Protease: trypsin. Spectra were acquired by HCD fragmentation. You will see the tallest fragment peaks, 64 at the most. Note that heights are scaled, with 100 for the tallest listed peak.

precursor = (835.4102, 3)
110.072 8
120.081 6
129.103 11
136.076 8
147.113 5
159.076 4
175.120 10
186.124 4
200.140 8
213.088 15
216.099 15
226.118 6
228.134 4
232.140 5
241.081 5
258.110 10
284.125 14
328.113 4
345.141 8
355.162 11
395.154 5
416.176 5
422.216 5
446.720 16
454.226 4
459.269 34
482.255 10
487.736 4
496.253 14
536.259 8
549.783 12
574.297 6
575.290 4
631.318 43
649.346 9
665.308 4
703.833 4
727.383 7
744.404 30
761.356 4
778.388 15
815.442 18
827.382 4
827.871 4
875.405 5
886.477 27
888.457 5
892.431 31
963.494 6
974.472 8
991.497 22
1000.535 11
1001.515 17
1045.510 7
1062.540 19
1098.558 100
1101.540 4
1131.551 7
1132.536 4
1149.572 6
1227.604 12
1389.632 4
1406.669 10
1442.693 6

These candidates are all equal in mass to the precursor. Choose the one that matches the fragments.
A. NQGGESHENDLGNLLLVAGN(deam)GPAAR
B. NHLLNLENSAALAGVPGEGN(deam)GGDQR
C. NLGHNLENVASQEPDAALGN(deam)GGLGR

Answer: C
Count the b and y ions that match: 2 for A, 2 for B and 27 for C.

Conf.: 99%
Fragment ions: 175.12 [y1] | 232.14 [y2] | 459.27 [y5] | 574.30 [y6] | 631.32 [y7] | 744.40 [y8] | 815.44 [y9] | 886.48 [y10] | 1001.52 [y11] | 1098.56 [y12] | 549.78 [y12++] | 1227.60 [y13] | 1442.69 [y15] | 228.13 [b2] | 422.22 [b4] | 536.26 [b5] | 649.35 [b6] | 778.39 [b7] | 892.43 [b8] | 446.72 [b8++] | 991.50 [b9] | 496.25 [b9++] | 1062.54 [b10] | 1149.57 [b11] | 575.29 [b11++] | 1406.67 [b13] | 703.83 [b13++] | 727.38 [y8-NH3] | 1101.54 [y22-H2O++] | 761.36 [b7-NH3] | 875.41 [b8-NH3] | 974.47 [b9-NH3] | 487.74 [b9-NH3++] | 1045.51 [b10-NH3] | 1131.55 [b11-H2O] | 1132.54 [b11-NH3] | 1389.63 [b13-NH3] | 200.14 [a2] | 159.08 [internal AS] | 213.09 [internal PD] | 216.10 [internal SQ] | 258.11 [internal QE] | 284.13 [internal PDA] | 345.14 [internal SQE] | 355.16 [internal QEP] | 416.18 [internal ASQE] | 110.07 [immonium H]